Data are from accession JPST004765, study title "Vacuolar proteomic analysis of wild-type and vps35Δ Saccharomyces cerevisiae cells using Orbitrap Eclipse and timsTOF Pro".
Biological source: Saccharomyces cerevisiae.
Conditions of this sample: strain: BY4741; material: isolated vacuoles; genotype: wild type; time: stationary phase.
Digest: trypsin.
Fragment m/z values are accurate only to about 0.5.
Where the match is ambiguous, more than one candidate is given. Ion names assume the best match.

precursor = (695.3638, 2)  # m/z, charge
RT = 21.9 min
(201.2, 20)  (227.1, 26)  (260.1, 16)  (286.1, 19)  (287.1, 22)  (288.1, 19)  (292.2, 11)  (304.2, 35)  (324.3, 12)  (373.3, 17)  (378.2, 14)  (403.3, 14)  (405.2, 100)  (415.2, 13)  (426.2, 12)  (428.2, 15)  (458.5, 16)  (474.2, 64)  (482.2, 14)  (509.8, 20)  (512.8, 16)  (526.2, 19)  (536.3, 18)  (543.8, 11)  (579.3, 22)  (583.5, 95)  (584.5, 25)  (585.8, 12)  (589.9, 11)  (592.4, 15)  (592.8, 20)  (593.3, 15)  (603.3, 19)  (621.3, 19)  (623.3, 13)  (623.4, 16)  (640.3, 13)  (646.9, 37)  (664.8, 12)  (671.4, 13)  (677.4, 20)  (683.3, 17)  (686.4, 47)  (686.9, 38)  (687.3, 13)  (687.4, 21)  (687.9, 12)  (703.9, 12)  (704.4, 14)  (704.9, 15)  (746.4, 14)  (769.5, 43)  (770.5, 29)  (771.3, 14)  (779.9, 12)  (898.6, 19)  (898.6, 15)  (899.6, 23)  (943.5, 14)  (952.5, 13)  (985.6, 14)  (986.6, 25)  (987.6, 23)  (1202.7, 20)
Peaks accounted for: [(260.1, "y2"), (373.3, "y3"), (583.5, "y5"), (769.5, "y6"), (898.6, "y7"), (985.6, "y8"), (543.8, "y9++"), (304.2, "b3"), (405.2, "b4"), (621.3, "b6"), (286.1, "b3-H2O"), (474.2, "b5-H2O"), (603.3, "b6-H2O"), (686.4, "prec-H2O++"), (584.5, "y5 isotope")]
Peptide call: STDTSEWPLLLK (confidence 99%)
Modified residues: none
Calculated mass: 1388.7187 Da
Backbone bonds with an ion: 7 of 11
Protein: H/ACA ribonucleoprotein complex subunit CBF5 (CBF5, P33322)
Position in protein: 16-27
Observed mass: 1388.713 Da
Peptide ends: one end was not made by the enzyme
Stretches of unproven order: S1-D3, P8-L9, L11-K12